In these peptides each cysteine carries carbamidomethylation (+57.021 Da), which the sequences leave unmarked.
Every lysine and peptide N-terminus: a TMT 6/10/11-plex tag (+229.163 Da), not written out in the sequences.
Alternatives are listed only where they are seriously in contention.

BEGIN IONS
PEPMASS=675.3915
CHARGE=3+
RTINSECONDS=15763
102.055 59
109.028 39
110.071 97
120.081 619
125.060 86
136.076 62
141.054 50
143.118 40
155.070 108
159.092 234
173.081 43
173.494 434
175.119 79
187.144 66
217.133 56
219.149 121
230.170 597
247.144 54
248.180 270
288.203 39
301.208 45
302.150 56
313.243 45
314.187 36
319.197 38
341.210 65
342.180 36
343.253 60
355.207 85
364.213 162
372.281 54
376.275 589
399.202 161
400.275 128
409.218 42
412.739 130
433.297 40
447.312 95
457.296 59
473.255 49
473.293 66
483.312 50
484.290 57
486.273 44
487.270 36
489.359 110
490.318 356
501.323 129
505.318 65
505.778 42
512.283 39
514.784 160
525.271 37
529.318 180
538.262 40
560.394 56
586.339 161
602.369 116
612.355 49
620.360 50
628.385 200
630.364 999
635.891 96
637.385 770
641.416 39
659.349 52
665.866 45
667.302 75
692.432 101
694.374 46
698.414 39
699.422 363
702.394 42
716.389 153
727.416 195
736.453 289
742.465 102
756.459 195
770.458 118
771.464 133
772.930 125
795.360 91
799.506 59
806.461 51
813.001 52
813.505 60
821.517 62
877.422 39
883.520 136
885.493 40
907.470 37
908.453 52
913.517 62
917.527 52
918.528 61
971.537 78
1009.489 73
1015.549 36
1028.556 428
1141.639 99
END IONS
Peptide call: GITEPPFGLFVFNK
Probability: 0.99
Alternatives: none close
Modifications: only the fixed ones | Elemental formula: C93[13C]8H152N18[15N]2O23 | Calculated mass: 2023.1548 Da | Intensity explained: 54% | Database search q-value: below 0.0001 | Precursor neutral mass: 2023.153 Da | Order not fixed by the main ion series: G1-I2, P6-F7
Peak labels:
m/z 376.275: y1
m/z 490.318: y2
m/z 637.385: y3
m/z 319.197: y3 2+
m/z 736.453: y4
m/z 883.520: y5
m/z 400.275: b2
m/z 501.323: b3
m/z 630.364: b4
m/z 727.416: b5
m/z 971.537: b7
m/z 1028.556: b8
m/z 1141.639: b9
m/z 473.293: y2-NH3
m/z 620.360: y3-NH3
m/z 483.312: b3-H2O
m/z 612.355: b4-H2O
m/z 806.461: b6-H2O
m/z 372.281: a2
m/z 602.369: a4
m/z 699.422: a5
m/z 219.149: internal FV-CO
m/z 247.144: internal FV
m/z 302.150: internal PFG
m/z 342.180: internal PPF
m/z 399.202: internal PPFG
m/z 512.283: internal PPFGL
m/z 659.349: internal PPFGLF
m/z 102.055: immonium E
m/z 120.081: immonium F
m/z 230.170: whole tag

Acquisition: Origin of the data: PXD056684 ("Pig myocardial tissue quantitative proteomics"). The sample analysed here came from Sus scrofa domesticus. The sample: strain: Large White; material: myocardial tissue. Proteolytic enzyme: trypsin. Instrument = Orbitrap Fusion; fragmentation = HCD.